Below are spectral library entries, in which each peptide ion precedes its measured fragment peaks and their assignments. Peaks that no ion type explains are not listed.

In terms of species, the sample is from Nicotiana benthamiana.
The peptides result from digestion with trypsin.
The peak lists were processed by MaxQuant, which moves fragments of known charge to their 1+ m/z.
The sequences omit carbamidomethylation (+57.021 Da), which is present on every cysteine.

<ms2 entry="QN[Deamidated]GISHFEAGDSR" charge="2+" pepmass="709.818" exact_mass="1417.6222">
<x>110.071 129.066 175.119 262.151 284.088 301.115 434.200 484.203 494.218 505.235 621.263 634.278 638.288 700.812 768.331 781.346 897.375 914.399 918.405 968.407 1005.438 1118.521 1139.473 1140.461 1157.485 1175.542 1272.561 1290.567</x>
<rel>10.23 2.82 8.55 100.00 2.64 2.46 5.76 5.19 2.59 11.50 9.72 21.74 2.61 79.01 6.51 44.26 8.97 4.50 43.82 3.25 50.54 3.64 12.44 32.88 5.82 53.80 4.54 22.95</rel>
<ion>"imm(H)" "int(AG)" "y1" "y2" "b3-17" "b3" "y4" "b5-17" "y9-18^2" "y5" "b6-17" "y6" "b6" "prec-18^2" "b7-17" "y7" "b8-17" "b8" "y8" "b9-17" "y9" "y10" "b11-18" "b11-17" "b11" "y11" "y12-18" "y12"</ion>
</ms2>
Estimated confidence: 99%

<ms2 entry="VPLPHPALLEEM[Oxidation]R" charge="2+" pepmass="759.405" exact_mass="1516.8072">
<x>110.071 169.134 175.119 197.128 310.213 322.154 445.256 516.331 544.323 910.499 974.496 1111.556 1144.608 1196.666 1208.608 1257.696 1321.697 1354.747 1418.751 1517.816</x>
<rel>2.04 3.86 3.34 9.25 3.32 2.16 2.28 3.89 5.46 14.84 32.96 8.17 8.62 2.16 33.98 2.06 7.97 4.92 13.02 100.00</rel>
<ion>"imm(H)" "a2" "y1" "b2" "b3" "y2" "int(PLPH)" "a5" "b5" "y8-64" "y8" "y9" "y10-64" "b11" "y10" "y11-64" "y11" "y12-64" "y12" "prec"</ion>
</ms2>
Estimated confidence: 90%